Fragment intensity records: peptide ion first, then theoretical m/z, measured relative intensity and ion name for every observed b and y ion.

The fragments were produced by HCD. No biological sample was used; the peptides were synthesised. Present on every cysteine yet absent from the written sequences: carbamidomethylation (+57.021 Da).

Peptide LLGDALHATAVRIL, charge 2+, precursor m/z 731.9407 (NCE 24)
132.10 = 7.2 <y1+>
227.18 = 15.8 <b2+>
245.19 = 5.2 <y2+>
284.20 = 4.7 <b3+>
399.22 = 12.3 <b4+>
401.29 = 25.9 <y3+>
440.77 = 27.4 <y8++>
470.26 = 38.0 <b5+>
497.31 = 8.6 <y9++>
500.36 = 16.7 <y4+>
532.83 = 32.5 <y10++>
571.39 = 25.2 <y5+>
583.34 = 28.2 <b6+>
590.35 = 10.4 <y11++>
609.85 = 56.5 <b12++>
618.86 = 97.5 <y12++>
666.39 = 65.7 <b13++>
672.44 = 52.1 <y6+>
675.40 = 57.0 <y13++>
720.40 = 54.4 <b7+>
743.48 = 93.9 <y7+>
791.44 = 33.2 <b8+>
880.54 = 100.0 <y8+>
892.49 = 11.9 <b9+>
963.53 = 7.2 <b10+>
993.62 = 22.8 <y9+>
1062.59 = 13.5 <b11+>
1064.66 = 10.1 <y10+>
1179.68 = 2.3 <y11+>
1236.71 = 26.7 <y12+>

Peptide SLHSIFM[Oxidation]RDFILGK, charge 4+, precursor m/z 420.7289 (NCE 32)
147.11 = 43.0 <y1+>
159.11 = 4.9 <y3++>
201.12 = 7.5 <b2+>
204.13 = 100.0 <y2+>
317.22 = 62.5 <y3+>
338.18 = 37.9 <b3+>
368.51 = 5.5 <b9+++>
424.75 = 4.7 <y7++>
425.21 = 15.9 <b4+>
493.93 = 3.0 <y12+++>
498.27 = 5.0 <y8++>
538.30 = 5.8 <b5+>
552.27 = 39.6 <b9++>
571.80 = 6.6 <y9++>
625.80 = 14.3 <b10++>

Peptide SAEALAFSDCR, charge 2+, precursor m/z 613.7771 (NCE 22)
159.08 = 16.6 <b2+>
175.12 = 1.9 <y1+>
288.12 = 21.4 <b3+>
335.15 = 11.0 <y2+>
342.64 = 0.3 <y5++>
359.16 = 37.9 <b4+>
434.70 = 1.3 <y7++>
450.18 = 10.3 <y3+>
470.22 = 1.6 <y8++>
472.24 = 32.6 <b5+>
534.74 = 8.8 <y9++>
537.21 = 37.4 <y4+>
543.28 = 27.6 <b6+>
570.26 = 0.8 <y10++>
684.28 = 76.8 <y5+>
690.35 = 8.9 <b7+>
755.31 = 100.0 <y6+>
777.38 = 3.2 <b8+>
868.40 = 34.2 <y7+>
892.40 = 1.0 <b9+>
939.44 = 19.0 <y8+>
1068.48 = 5.8 <y9+>